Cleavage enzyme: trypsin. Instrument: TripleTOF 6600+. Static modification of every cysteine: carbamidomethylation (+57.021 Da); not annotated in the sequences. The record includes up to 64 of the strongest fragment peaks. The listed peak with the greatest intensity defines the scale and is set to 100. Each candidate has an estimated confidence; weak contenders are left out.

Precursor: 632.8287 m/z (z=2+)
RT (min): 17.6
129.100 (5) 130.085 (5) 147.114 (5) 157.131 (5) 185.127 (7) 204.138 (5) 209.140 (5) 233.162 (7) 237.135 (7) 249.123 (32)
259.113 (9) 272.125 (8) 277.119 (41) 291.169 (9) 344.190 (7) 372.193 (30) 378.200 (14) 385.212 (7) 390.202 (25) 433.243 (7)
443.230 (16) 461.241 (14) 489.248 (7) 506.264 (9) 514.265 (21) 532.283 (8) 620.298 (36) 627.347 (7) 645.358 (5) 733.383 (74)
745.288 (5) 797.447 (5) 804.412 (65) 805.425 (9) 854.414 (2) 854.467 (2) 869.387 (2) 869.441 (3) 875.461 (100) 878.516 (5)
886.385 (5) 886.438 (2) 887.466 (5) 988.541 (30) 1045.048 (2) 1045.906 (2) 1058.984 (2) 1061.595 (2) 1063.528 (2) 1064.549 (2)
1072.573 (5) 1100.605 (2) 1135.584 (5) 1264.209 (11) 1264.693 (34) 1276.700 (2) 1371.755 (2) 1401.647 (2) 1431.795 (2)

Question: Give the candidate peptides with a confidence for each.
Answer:
* EFIAALNQSSGK (0.99)

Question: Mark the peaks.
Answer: y1-NH3 (130.085), y1 (147.114), a2 (249.123), b2 (277.119), y3 (291.169), b3-H2O (372.193), y4 (378.200), b3 (390.202), a4 (433.243), b4-H2O (443.230), b4 (461.241), y5 (506.264), b5-H2O (514.265), b5 (532.283), y6 (620.298), b6-H2O (627.347), b6 (645.358), y7 (733.383), y8 (804.412), b8-H2O (869.441), y9 (875.461), b8 (887.466), y10 (988.541)